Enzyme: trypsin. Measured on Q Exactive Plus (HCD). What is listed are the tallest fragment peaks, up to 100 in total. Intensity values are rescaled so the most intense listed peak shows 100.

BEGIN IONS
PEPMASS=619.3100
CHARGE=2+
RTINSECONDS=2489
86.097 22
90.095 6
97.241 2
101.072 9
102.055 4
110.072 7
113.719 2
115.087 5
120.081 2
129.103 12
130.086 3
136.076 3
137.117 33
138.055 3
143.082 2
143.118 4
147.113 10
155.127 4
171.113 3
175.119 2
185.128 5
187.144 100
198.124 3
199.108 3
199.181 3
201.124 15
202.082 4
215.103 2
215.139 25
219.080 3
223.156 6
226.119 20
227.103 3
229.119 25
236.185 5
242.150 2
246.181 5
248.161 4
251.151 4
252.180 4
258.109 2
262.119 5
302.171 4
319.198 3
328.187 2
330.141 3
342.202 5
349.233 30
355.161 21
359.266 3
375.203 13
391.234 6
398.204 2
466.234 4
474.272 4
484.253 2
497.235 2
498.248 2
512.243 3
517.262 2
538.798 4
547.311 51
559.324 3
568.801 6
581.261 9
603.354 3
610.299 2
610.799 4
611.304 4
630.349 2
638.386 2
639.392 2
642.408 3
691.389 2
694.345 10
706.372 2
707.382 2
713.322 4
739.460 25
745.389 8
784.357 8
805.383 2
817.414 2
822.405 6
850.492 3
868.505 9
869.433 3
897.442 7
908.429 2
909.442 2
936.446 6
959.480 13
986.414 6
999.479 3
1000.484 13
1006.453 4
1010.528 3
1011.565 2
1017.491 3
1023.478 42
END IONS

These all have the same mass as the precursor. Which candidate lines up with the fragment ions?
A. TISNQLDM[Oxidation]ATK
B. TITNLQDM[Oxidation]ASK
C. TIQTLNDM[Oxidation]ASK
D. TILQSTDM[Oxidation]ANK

A

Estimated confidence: almost certain, 99%
Identified fragments: 187.14 a_2; 1023.48 y_9; 215.14 b_2; 86.10 Imm-L/I; 959.48 y_9-CH4SO; 129.10 y_1-H2O; 147.11 y_1; 694.35 y_6; 101.07 Imm-Q; 581.26 y_5; 936.45 y_8; 822.41 y_7; 302.17 b_3; 611.30 precursor-NH3 2+ M+1; 466.23 y_4; 1006.45 y_9-NH3; 248.16 y_2; 610.80 precursor-NH3 2+; 130.09 y_1-NH3; 330.14 int(SNQ); 319.20 y_3; 512.24 y_9 2+; 610.30 precursor-H2O 2+; 398.20 b_4-H2O; 805.38 y_7-NH3; 517.26 y_5-CH4SO; 630.35 y_6-CH4SO